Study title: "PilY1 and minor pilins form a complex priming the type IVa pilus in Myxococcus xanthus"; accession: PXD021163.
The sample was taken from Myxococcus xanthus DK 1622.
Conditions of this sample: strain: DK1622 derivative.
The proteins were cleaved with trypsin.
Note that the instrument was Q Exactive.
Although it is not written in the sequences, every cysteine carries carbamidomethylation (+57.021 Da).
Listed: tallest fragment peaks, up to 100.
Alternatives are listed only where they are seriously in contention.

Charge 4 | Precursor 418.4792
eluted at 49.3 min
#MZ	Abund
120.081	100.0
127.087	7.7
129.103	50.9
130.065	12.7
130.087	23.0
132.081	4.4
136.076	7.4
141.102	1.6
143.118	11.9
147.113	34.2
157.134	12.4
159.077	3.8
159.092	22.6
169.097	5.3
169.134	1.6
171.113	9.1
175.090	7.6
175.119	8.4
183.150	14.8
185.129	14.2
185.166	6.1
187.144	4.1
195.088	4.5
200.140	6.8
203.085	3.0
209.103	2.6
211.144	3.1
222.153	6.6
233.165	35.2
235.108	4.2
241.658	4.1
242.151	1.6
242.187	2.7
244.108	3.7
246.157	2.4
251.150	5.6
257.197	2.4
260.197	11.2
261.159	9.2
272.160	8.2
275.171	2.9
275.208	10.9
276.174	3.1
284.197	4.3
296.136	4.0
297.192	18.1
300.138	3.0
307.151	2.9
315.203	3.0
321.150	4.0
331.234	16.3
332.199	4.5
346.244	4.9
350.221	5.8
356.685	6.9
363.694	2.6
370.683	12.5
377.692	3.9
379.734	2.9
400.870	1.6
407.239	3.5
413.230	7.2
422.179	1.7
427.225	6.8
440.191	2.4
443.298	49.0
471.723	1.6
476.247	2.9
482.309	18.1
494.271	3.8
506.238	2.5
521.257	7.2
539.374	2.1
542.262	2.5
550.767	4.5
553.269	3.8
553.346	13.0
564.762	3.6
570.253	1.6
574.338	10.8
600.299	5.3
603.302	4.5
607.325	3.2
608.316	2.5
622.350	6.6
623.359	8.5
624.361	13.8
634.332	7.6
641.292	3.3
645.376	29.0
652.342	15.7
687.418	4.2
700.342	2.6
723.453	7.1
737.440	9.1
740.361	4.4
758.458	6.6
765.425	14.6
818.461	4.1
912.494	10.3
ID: VASHAHHLMGWLALK
Reliability: 50%
Close rivals: VASHAHHLMGWIALK (50%)
Peaks accounted for (first sequence): 147.113 y1, 260.197 y2, 331.234 y3, 687.418 y6, 818.461 y7, 171.113 b2, 603.302 b6, 740.361 b7, 370.683 b7++, 427.225 b8++, 521.257 b10++, 129.103 y1-H2O, 130.087 y1-NH3, 242.187 y2-H2O, 143.118 a2, 159.092 immonium W
Probable co-eluting peptide: VIHGSTGLFIAMPAKK (4+, m/z 418.24): 275.208 y2, 346.244 y3, 350.221 b3, 407.239 b4, 443.298 y4, 494.271 b5, 574.338 y5, 645.376 y6, 652.342 b7, 758.458 y7, 765.425 b8, 912.494 b9